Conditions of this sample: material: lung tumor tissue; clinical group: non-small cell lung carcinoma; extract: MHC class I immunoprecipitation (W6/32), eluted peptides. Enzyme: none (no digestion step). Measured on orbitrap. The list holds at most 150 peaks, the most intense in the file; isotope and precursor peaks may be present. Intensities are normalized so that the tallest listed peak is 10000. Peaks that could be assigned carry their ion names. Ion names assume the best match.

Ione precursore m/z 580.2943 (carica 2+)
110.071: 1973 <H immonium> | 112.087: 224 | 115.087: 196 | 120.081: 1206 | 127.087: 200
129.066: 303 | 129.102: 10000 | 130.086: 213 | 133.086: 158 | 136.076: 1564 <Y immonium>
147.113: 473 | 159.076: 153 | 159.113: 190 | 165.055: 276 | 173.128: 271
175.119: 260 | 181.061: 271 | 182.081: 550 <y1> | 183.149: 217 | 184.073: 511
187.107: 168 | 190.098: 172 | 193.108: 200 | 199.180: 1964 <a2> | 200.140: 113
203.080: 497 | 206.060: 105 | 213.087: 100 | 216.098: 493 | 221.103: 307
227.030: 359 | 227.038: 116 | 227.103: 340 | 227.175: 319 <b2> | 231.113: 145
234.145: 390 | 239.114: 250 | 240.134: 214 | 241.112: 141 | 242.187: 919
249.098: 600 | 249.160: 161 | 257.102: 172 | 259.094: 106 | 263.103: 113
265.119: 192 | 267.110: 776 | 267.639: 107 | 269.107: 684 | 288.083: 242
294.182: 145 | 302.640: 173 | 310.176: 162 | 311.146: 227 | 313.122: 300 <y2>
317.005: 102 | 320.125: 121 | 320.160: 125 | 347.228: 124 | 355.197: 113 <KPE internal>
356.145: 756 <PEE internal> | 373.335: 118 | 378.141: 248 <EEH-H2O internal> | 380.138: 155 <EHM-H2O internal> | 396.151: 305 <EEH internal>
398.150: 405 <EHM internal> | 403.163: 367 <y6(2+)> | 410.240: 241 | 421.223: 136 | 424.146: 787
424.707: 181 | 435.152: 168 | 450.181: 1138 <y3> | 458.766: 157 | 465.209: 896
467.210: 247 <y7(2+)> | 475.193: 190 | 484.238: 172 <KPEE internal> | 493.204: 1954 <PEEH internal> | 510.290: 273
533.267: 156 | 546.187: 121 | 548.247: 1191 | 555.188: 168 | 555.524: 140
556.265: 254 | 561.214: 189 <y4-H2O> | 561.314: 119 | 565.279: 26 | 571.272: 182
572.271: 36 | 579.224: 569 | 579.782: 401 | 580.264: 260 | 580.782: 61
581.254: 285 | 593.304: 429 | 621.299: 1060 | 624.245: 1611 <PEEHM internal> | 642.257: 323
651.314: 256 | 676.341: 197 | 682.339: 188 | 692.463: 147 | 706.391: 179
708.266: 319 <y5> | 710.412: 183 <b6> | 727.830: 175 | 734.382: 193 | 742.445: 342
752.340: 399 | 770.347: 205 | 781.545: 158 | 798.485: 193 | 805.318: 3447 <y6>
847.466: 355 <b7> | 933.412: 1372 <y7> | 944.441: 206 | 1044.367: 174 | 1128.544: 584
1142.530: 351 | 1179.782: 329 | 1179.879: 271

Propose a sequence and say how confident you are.
ILKPEEHMY [0.99]